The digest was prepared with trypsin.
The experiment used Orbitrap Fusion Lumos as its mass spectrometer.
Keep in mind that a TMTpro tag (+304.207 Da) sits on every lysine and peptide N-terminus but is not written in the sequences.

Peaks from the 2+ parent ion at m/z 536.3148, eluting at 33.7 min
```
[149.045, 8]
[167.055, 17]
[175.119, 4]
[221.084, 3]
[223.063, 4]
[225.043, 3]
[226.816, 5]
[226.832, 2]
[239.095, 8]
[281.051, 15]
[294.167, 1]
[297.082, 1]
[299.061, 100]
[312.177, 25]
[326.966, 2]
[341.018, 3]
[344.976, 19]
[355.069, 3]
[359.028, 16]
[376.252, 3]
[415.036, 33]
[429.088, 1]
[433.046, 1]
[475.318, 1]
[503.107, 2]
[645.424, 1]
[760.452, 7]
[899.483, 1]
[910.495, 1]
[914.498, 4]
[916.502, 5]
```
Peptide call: AVGLDHR - fairly high
Modifications: only the fixed ones; Mass error: -0.6 ppm; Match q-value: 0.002; Order taken from the database: G3-L4
Peak assignments:
```
[149.045, 8] "?"
[167.055, 17] "?"
[175.119, 4] "y1"
[221.084, 3] "?"
[223.063, 4] "?"
[225.043, 3] "?"
[226.816, 5] "?"
[226.832, 2] "?"
[239.095, 8] "?"
[281.051, 15] "?"
[294.167, 1] "y2-H2O"
[297.082, 1] "?"
[299.061, 100] "?"
[312.177, 25] "y2"
[326.966, 2] "?"
[341.018, 3] "?"
[344.976, 19] "?"
[355.069, 3] "?"
[359.028, 16] "?"
[376.252, 3] "b1"
[415.036, 33] "?"
[429.088, 1] "?"
[433.046, 1] "?"
[475.318, 1] "b2"
[503.107, 2] "?"
[645.424, 1] "b4"
[760.452, 7] "b5"
[899.483, 1] "?"
[910.495, 1] "?"
[914.498, 4] "?"
[916.502, 5] "?"
```